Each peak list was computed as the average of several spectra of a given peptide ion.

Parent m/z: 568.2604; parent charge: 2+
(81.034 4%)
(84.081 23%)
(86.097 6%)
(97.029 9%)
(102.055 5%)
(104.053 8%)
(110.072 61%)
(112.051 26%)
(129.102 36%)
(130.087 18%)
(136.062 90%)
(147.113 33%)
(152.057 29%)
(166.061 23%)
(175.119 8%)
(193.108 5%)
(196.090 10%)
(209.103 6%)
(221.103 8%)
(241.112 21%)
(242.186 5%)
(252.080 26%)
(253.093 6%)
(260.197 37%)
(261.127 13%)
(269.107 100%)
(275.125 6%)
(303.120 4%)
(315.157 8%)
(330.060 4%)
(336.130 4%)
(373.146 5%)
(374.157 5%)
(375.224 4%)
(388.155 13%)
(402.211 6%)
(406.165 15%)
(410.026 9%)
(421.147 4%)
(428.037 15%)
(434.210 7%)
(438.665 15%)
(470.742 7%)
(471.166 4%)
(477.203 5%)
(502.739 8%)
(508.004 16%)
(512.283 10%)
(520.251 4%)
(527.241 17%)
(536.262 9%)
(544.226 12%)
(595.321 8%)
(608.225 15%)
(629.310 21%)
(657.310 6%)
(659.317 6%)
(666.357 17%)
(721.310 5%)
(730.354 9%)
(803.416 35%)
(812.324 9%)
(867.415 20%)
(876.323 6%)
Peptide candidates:
#1 MHHAM(ox)HDLK (firm, 99%)
Modifications: oxidation on M5
Chemical formula: C47H74N16O13S2
Calculated mass: 1134.5063 Da
Intensity explained: 59%
Protein match: Fumarate reductase subunit D (frdD, P0A8Q3)
Protein positions: 83-91
Fragment annotation:
(81.034 4%) "none"
(84.081 23%) "imm K-NH3"
(86.097 6%) "imm L/I"
(97.029 9%) "none"
(102.055 5%) "none"
(104.053 8%) "imm M"
(110.072 61%) "imm H"
(112.051 26%) "none"
(129.102 36%) "y1-H2O+"
(130.087 18%) "y1-NH3+"
(136.062 90%) "none"
(147.113 33%) "y1+"
(152.057 29%) "none"
(166.061 23%) "none"
(175.119 8%) "none"
(193.108 5%) "none"
(196.090 10%) "none"
(209.103 6%) "internal-HA"
(221.103 8%) "none"
(241.112 21%) "a2+"
(242.186 5%) "y2-H2O+"
(252.080 26%) "none"
(253.093 6%) "internal-HD"
(260.197 37%) "y2+"
(261.127 13%) "none"
(269.107 100%) "b2+"
(275.125 6%) "internal-HH"
(303.120 4%) "none"
(315.157 8%) "none"
(330.060 4%) "none"
(336.130 4%) "none"
(373.146 5%) "none"
(374.157 5%) "none"
(375.224 4%) "y3+"
(388.155 13%) "b3-H2O+"
(402.211 6%) "y7-CH4SO++"
(406.165 15%) "b3+"
(410.026 9%) "none"
(421.147 4%) "none"
(428.037 15%) "none"
(434.210 7%) "y7++"
(438.665 15%) "b7++"
(470.742 7%) "y8-CH4SO++"
(471.166 4%) "internal-AM(ox)HD"
(477.203 5%) "b4+"
(502.739 8%) "y8++"
(508.004 16%) "none"
(512.283 10%) "y4+"
(520.251 4%) "none"
(527.241 17%) "none"
(536.262 9%) "precursor-CH4SO++"
(544.226 12%) "none"
(595.321 8%) "y5-CH4SO+"
(608.225 15%) "none"
(629.310 21%) "none"
(657.310 6%) "none"
(659.317 6%) "y5+"
(666.357 17%) "y6-CH4SO+"
(721.310 5%) "none"
(730.354 9%) "y6+"
(803.416 35%) "y7-CH4SO+"
(812.324 9%) "b7-CH4SO+"
(867.415 20%) "y7+"
(876.323 6%) "b7+"

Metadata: The sample was obtained from Escherichia coli. Fragmentation used: HCD.